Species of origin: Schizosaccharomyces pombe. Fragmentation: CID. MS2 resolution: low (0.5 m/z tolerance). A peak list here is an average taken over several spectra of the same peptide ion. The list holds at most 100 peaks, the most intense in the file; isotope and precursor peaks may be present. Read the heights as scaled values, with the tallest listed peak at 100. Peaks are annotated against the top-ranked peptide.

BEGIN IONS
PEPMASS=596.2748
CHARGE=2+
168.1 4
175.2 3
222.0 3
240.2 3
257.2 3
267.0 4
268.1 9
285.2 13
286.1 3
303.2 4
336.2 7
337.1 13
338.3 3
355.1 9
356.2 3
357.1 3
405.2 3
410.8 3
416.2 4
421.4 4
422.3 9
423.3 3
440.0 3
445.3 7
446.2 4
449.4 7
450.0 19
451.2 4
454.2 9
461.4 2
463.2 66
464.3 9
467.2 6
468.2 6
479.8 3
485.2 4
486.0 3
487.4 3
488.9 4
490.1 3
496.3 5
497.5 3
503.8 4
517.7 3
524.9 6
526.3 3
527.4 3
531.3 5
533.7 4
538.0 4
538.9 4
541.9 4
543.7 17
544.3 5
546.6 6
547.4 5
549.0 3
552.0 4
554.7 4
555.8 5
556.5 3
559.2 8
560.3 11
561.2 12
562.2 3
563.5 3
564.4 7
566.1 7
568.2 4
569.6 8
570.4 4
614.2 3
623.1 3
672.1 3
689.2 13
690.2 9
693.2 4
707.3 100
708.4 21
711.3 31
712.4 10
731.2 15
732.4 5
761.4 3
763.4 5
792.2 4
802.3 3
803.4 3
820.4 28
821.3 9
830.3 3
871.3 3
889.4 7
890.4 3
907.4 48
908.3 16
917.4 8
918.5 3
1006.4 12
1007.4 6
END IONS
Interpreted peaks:
175.2 y1 +R
303.2 y2 +Q
463.2 y3 +C(cam)
707.3 y5 +ED
820.4 y6 +L
907.4 y7 +S
454.2 y7²⁺
1006.4 y8 +V
285.2 b3 +QGV
485.2 b5 +SL
560.3 y4-H2O
561.2 y4-NH3
689.2 y5-H2O
168.1 b2-H2O
268.1 b3-NH3
355.1 b4-NH3
711.3 b7-H2O
257.2 a3
356.2 b4-NH3+i
464.3 y3+i
562.2 y4-NH3+i
708.4 y5+i
712.4 b7-H2O+i
821.3 y6+i
908.3 y7+i
1007.4 y8+i
Putative IDs:
#1 QGVSLEDC(cam)QR (0.99)
Theoretical neutral mass: 1190.5350 Da
Matched intensity: 56%
From protein: Tryptophan--tRNA ligase, cytoplasmic (wrs1, Q09692)
Protein positions: 132-141
Organism: Schizosaccharomyces pombe